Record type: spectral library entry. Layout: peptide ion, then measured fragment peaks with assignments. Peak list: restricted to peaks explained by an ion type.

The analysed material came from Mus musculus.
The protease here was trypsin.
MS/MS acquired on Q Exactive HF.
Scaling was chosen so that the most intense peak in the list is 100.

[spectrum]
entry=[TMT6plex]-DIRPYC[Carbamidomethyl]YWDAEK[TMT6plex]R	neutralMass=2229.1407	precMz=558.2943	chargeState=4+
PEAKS
productMz: 112.087 intensity: 26 id: Imm-R-NH3
productMz: 133.043 intensity: 23 id: Imm-C(cam)
productMz: 136.076 intensity: 43 id: Imm-Y
productMz: 158.093 intensity: 13 id: y1-NH3
productMz: 159.092 intensity: 50 id: Imm-W
productMz: 175.119 intensity: 79 id: y1
productMz: 230.170 intensity: 100 id: tag ion
productMz: 233.129 intensity: 19 id: int PY-CO
productMz: 261.124 intensity: 11 id: int PY
productMz: 266.692 intensity: 67 id: y2(2+)
productMz: 270.193 intensity: 9 id: int IR
productMz: 296.107 intensity: 14 id: int YC[Carbamidomethyl]-CO
productMz: 307.694 intensity: 9 id: b3(2+)
productMz: 324.102 intensity: 10 id: int YC[Carbamidomethyl]
productMz: 345.197 intensity: 86 id: b1
productMz: 347.708 intensity: 8 id: b4-NH3(2+)
productMz: 366.732 intensity: 80 id: y4(2+)
productMz: 421.154 intensity: 11 id: int PYC[Carbamidomethyl]
productMz: 430.290 intensity: 16 id: a2
productMz: 458.280 intensity: 16 id: b2
productMz: 515.349 intensity: 13 id: y2-NH3
productMz: 597.357 intensity: 41 id: b3-NH3
productMz: 598.817 intensity: 12 id: y7(2+)
productMz: 599.303 intensity: 11 id: b7(2+)
productMz: 629.325 intensity: 20 id: y12(3+)
productMz: 678.836 intensity: 18 id: y8(2+)
productMz: 692.344 intensity: 14 id: b8(2+)
productMz: 732.461 intensity: 11 id: y4
productMz: 749.852 intensity: 43 id: b9(2+)
productMz: 808.891 intensity: 14 id: y10(2+)
productMz: 830.461 intensity: 8 id: y5-NH3
productMz: 857.482 intensity: 9 id: b5-NH3
How sure: 0.99